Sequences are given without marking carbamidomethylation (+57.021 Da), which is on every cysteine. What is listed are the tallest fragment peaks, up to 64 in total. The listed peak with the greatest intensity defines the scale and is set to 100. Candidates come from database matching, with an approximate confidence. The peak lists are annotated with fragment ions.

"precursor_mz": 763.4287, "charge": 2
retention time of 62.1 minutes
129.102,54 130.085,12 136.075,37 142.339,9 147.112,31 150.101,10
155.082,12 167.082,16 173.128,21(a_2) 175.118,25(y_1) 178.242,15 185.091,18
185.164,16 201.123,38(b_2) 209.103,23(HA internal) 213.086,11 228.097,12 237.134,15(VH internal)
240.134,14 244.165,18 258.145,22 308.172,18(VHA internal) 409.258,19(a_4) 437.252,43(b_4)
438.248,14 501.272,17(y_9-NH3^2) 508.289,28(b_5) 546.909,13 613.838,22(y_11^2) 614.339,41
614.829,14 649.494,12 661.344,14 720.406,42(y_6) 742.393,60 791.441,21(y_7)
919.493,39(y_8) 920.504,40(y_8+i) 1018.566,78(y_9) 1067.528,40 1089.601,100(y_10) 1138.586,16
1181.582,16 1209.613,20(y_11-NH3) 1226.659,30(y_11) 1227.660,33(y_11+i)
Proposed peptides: {"SIVHAVQAGIFVER": "99%"}
Mods: none; Formula: C69H112N20O19; Mass error: +1.0 ppm; Cleavages seen: 8 of 13; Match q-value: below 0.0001; Neutral mass: 1524.843 Da; Residues the ladder does not order: S1-I2, G9-E13

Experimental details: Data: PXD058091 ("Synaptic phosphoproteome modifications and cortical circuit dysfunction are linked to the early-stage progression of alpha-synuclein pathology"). The biological material was derived from Mus musculus. Recorded for this sample: strain: C57; material: sensorimotor cortex homogenate; treatment: alpha-synuclein preformed fibrils; time: 3 months post-injection; extract: phosphopeptide enrichment (PolyMAC). The digestion used trypsin. Mass spectrometer Orbitrap Fusion Lumos, fragmentation HCD.